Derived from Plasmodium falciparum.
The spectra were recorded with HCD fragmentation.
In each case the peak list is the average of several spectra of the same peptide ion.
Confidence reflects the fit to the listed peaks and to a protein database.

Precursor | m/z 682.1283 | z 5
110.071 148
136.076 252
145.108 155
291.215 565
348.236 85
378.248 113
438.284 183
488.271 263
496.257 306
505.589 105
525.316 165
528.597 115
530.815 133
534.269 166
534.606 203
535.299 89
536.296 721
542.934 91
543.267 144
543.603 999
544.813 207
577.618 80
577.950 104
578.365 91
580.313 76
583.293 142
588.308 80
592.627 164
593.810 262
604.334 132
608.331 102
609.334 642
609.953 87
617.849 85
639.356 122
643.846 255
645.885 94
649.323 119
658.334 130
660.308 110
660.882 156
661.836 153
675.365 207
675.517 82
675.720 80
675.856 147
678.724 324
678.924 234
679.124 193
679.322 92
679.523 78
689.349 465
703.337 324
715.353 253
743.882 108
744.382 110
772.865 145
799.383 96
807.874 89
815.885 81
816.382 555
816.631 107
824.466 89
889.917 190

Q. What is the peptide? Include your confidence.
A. (itraq4)-LNSEDK(itraq4)IEC(cam)HNFSDNEDK(itraq4)C(cam)NSFK(itraq4)
Estimated confidence: 99%

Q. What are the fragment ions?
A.
* 110.071 = immonium H
* 145.108 = tag ion
* 291.215 = y1
* 438.284 = y2
* 488.271 = b6(2+)
* 505.589 = b10(3+)
* 525.316 = y3
* 536.296 = y6(2+)
* 543.603 = b11(3+)
* 544.813 = b7(2+)
* 588.308 = b4
* 592.627 = b12(3+)
* 593.810 = y7(2+)
* 609.334 = b8(2+)
* 639.356 = y4
* 649.323 = y8-18(2+)
* 658.334 = y8(2+)
* 675.365 = int. K(itraq4)IEC(cam)
* 678.724 = precursor-17(5+)
* 678.924 = precursor-17(5+) iso1
* 679.124 = precursor-17(5+) iso2
* 679.322 = precursor-17(5+) iso3
* 689.349 = b9(2+)
* 703.337 = b5
* 715.353 = y9(2+)
* 772.865 = y10(2+)
* 799.383 = y5
* 807.874 = y11-17(2+)
* 816.382 = y11(2+)
* 889.917 = y12(2+)

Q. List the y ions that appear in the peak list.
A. y1, y2, y3, y4, y5, y6, y7, y8, y9, y10, y11 and y12.

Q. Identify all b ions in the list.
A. b4, b5, b6, b7, b8, b9, b10, b11 and b12.